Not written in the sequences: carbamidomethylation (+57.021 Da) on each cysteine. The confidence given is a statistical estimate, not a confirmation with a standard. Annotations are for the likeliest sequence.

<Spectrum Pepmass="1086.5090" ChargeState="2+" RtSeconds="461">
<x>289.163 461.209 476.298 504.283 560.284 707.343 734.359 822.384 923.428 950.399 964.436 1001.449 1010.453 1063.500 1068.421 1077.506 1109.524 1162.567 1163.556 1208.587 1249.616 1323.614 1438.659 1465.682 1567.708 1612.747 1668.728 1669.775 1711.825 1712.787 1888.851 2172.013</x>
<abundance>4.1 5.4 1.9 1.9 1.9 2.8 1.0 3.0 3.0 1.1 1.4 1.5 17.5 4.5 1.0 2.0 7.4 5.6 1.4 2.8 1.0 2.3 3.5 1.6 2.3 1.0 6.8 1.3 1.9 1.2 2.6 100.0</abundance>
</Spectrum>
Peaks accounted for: 289.16 y2; 461.21 y4; 560.28 y5; 707.34 y6; 822.38 y7; 923.43 y8; 1010.45 y9; 1109.52 y10; 1208.59 y11; 1323.61 y12; 1438.66 y13; 1567.71 y14; 1668.73 y15; 1888.85 y17; 1001.45 y18++; 504.28 b5; 734.36 b7; 964.44 b9; 1063.50 b10; 1162.57 b11; 1249.62 b12; 1465.68 b14; 1612.75 b15; 1711.83 b16; 1077.51 p-H2O++; 2172.01 p
Best hit: GILGYTEDDVVSTDFVGDNR
P(correct): 0.99
PTMs: none
Theoretical neutral mass: 2171.0019 Da
Error: +0.7 ppm
Share of listed intensity explained: 96%
Bond coverage: 15 of 19
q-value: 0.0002
Precursor neutral mass: 2171.003 Da

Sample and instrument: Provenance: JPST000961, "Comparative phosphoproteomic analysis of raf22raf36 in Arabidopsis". The sample was taken from Arabidopsis thaliana. Protein cleavage by trypsin. The mass spectrometer used for acquisition was TripleTOF 5600.